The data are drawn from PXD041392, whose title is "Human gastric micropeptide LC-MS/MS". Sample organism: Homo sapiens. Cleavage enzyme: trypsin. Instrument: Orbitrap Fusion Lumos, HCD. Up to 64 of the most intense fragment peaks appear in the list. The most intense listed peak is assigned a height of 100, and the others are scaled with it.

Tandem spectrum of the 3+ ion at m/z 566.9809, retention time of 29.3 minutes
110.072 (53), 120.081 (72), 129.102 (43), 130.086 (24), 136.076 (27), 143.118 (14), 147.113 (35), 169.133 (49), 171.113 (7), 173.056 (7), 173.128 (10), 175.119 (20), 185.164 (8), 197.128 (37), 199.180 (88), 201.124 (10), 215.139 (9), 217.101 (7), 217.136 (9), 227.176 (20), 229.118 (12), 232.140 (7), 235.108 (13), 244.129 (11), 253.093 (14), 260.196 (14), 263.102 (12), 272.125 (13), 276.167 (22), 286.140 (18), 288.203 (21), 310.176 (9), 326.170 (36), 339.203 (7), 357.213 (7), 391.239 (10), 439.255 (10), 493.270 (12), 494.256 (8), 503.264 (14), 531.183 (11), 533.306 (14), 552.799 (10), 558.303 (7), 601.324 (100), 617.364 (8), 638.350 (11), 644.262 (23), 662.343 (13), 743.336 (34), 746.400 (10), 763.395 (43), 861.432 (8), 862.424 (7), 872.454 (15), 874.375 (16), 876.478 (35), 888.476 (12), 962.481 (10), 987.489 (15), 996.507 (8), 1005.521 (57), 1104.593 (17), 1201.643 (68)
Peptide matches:
1. IIDGVPVEITEKETR | 0.99
Calculated monoisotopic mass: 1697.9200 Da
Explained intensity: 44%
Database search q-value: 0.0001
Source protein: Periostin (POSTN, Q15063)
Neutral mass: 1697.921 Da
Residues whose order the peaks leave open: D3-V5, K12-E13
Fragment assignments: 175.119 [y1], 199.180 [a2], 227.176 [b2], 272.125 [int DGV], 276.167 [y2], 286.140 [int IDG], 326.170 [int PVE], 439.255 [int PVEI], 494.256 [y8-H2O²⁺], 503.264 [y8²⁺], 533.306 [y4], 552.799 [y9²⁺], 601.324 [y10²⁺], 662.343 [y5], 763.395 [y6], 876.478 [y7], 1005.521 [y8], 1104.593 [y9], 1201.643 [y10]
Probable second peptide in the scan: HDDYLVMLK (2+), giving 147.113 [y1], 253.093 [b2], 260.196 [y2], 391.239 [y3], 531.183 [b4], 743.336 [b6], 874.375 [b7], 996.507 [y8]